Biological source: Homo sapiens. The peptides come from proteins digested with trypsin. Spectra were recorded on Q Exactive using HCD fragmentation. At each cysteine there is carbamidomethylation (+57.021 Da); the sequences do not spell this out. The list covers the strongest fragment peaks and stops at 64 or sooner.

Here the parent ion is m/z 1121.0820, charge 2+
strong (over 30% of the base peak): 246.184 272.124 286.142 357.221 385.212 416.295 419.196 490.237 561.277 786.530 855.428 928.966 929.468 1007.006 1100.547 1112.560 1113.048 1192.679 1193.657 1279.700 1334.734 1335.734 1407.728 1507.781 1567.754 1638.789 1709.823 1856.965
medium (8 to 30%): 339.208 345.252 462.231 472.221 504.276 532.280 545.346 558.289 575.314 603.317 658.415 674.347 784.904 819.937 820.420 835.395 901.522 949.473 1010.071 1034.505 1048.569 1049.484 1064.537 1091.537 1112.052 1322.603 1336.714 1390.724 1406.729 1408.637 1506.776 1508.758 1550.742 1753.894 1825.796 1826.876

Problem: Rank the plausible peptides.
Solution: IDGVFAACQSGSFDKLEAVVK
Certainty: 99%

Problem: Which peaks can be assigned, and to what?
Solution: 246.184: y2, 272.124: int. DGV, 286.142: b3, 345.252: y3, 385.212: b4, 419.196: int. DGVF, 532.280: b5, 603.317: b6, 658.415: y6, 674.347: b7, 855.428: y16(2+), 901.522: y8, 928.966: y17(2+), 929.468: y17(2+) M+1, 1007.006: y19(2+), 1049.484: b10, 1064.537: y20(2+), 1112.052: parent-H2O(2+), 1112.560: parent-NH3(2+), 1192.679: y11, 1279.700: y12, 1322.603: b13-H2O, 1390.724: y13-NH3, 1407.728: y13, 1550.742: y14-NH3, 1567.754: y14, 1638.789: y15, 1709.823: y16

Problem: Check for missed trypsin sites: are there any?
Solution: 1 altogether: after K15.

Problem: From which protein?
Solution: Replication factor C subunit 4 (RFC4, P35249), residues 274 to 294.

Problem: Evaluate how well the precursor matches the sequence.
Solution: The expected m/z is 1121.0646, making the error +15.5 ppm.